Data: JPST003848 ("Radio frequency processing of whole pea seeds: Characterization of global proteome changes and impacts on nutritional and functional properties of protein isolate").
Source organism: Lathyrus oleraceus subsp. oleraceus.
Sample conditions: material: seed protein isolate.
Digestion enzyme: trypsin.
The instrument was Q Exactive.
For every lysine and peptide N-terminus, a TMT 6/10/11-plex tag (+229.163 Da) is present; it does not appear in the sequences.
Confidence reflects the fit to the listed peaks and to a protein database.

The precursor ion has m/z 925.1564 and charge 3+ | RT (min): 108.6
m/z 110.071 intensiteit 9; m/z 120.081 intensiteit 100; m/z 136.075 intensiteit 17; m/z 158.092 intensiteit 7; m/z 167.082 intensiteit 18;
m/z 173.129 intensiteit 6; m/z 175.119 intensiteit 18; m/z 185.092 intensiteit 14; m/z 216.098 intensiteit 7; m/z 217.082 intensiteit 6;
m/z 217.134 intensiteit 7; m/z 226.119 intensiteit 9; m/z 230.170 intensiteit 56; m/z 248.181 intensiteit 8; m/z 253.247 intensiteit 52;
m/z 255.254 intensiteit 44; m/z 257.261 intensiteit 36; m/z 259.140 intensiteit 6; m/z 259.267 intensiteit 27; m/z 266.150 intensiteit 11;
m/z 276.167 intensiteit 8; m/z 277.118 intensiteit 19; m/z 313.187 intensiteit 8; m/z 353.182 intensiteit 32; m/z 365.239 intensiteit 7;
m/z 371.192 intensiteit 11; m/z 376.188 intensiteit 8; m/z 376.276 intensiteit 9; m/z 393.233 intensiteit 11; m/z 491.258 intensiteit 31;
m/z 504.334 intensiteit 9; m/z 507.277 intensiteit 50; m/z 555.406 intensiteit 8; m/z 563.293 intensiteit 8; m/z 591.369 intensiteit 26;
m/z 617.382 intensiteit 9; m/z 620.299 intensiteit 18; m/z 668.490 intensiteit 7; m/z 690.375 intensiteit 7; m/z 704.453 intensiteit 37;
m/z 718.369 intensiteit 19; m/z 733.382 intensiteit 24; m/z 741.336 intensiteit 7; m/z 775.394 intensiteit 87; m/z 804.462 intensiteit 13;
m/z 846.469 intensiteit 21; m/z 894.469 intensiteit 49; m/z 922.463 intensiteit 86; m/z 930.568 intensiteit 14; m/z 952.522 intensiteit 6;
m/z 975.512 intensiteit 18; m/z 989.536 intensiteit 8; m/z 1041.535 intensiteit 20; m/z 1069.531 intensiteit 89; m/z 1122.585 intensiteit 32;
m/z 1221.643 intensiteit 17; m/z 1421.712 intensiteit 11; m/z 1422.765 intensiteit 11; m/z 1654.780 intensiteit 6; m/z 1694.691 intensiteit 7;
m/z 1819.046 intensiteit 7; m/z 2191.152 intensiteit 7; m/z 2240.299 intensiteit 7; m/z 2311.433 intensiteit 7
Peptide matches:
1. YNPNGFFPSVSIVFEILESQTR (99%)
Elemental formula: C126[13C]4H194N29[15N]O37; Calculated monoisotopic mass: 2772.4326 Da; Share of listed intensity explained: 66%; Bonds covered: 15 of 21; Protein match: Hydroxyisourate hydrolase (KIW84_046176, A0A9D5AV60); Residues: 295-316; Organism: Pisum sativum; Precursor neutral mass: 2772.447 Da; Order not shown by the fragments: P3-N4, P8-I12, S19-Q20
Labelled peaks:
120.081: immonium F
1069.531: b(7)
775.394: b(5)
922.463: b(6)
230.170: tag ion
507.277: b(2)
894.469: a(6)
1122.585: y(9)
491.258: y(4)
733.382: y(6)
846.469: y(7)
1041.535: a(7)
718.369: b(4)
277.118: int. FE
620.299: y(5)
167.082: int. PS-H2O
175.119: y(1)
975.512: y(8)
1221.643: y(10)
136.075: immonium Y
185.092: int. PS
393.233: b(1)
1421.712: b(11)-H2O
371.192: int. PSVS
376.188: int. VFE
276.167: y(2)
216.098: int. SQ
158.092: y(1)-NH3
365.239: a(1)
690.375: a(4)
217.082: int. ES
259.140: y(2)-NH3